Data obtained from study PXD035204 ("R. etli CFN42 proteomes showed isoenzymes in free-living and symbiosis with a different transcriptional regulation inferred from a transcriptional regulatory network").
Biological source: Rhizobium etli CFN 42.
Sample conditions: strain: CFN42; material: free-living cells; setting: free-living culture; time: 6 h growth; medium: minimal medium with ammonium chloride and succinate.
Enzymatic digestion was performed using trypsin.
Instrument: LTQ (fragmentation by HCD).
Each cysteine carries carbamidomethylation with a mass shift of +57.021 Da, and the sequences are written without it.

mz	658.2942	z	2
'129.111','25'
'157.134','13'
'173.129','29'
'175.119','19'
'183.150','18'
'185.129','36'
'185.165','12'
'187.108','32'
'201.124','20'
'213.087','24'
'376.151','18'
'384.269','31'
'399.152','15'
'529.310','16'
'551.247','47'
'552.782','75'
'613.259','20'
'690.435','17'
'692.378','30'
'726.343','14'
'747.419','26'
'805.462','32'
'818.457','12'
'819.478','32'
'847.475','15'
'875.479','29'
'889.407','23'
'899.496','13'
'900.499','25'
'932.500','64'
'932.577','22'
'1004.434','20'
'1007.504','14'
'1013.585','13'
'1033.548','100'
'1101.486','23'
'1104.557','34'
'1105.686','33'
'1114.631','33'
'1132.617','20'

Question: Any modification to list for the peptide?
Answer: Nope.

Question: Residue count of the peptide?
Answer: It contains 11 residues.

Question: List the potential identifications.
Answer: DVPDYIEVDHN (near certain)

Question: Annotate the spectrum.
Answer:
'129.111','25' ?
'157.134','13' ?
'173.129','29' ?
'175.119','19' ?
'183.150','18' ?
'185.129','36' ?
'185.165','12' ?
'187.108','32' a2+
'201.124','20' ?
'213.087','24' ?
'376.151','18' ?
'384.269','31' ?
'399.152','15' ?
'529.310','16' ?
'551.247','47' y9++
'552.782','75' ?
'613.259','20' y5+
'690.435','17' ?
'692.378','30' ?
'726.343','14' y6+
'747.419','26' ?
'805.462','32' ?
'818.457','12' ?
'819.478','32' ?
'847.475','15' ?
'875.479','29' ?
'889.407','23' y7+
'899.496','13' ?
'900.499','25' ?
'932.500','64' ?
'932.577','22' ?
'1004.434','20' y8+
'1007.504','14' ?
'1013.585','13' ?
'1033.548','100' ?
'1101.486','23' y9+
'1104.557','34' ?
'1105.686','33' ?
'1114.631','33' ?
'1132.617','20' ?

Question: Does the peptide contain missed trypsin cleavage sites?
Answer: There are none.

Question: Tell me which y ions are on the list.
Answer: y5, y6, y7, y8 and y9.

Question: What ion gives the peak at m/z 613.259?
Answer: The m/z 613.259 peak is y5+, meaning the last 5 residues (EVDHN), charge 1+.

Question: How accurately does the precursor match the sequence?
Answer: Calc. m/z 658.2937, error +0.8 ppm.